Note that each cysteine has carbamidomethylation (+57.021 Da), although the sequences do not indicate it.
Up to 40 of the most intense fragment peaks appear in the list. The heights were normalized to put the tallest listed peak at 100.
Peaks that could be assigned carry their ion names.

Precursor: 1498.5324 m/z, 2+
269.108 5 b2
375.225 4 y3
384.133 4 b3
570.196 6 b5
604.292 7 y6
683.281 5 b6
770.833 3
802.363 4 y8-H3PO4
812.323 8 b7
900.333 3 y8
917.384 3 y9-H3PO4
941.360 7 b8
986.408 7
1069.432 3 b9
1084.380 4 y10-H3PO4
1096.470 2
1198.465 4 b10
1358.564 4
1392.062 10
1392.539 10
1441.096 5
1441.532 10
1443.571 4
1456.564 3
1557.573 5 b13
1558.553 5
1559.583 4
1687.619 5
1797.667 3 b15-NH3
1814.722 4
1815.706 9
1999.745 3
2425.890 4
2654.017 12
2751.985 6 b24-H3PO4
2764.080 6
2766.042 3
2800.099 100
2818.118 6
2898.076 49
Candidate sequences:
  MHDGELEEQEEDDEKS[+79.9663]DS[+79.9663]EGGDLDK (0.99)
Molecular formula: C111H172N30O61P2S | Theoretical neutral mass: 2995.0475 Da | Precursor mass error: +0.9 ppm | Protein: Midasin (MDN1, Q9NU22) | Neutral mass: 2995.050 Da

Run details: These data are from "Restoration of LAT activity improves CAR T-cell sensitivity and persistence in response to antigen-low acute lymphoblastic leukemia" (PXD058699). The sample is from Homo sapiens. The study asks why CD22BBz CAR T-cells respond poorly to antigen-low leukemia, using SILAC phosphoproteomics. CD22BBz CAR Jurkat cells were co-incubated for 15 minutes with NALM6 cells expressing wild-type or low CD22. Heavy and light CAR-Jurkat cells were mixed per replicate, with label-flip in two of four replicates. Peptides were produced with trypsin as the protease. MS instrument: Q Exactive HF-X. Processing: isotope clusters collapsed and converted to charge 1; other peaks left as measured.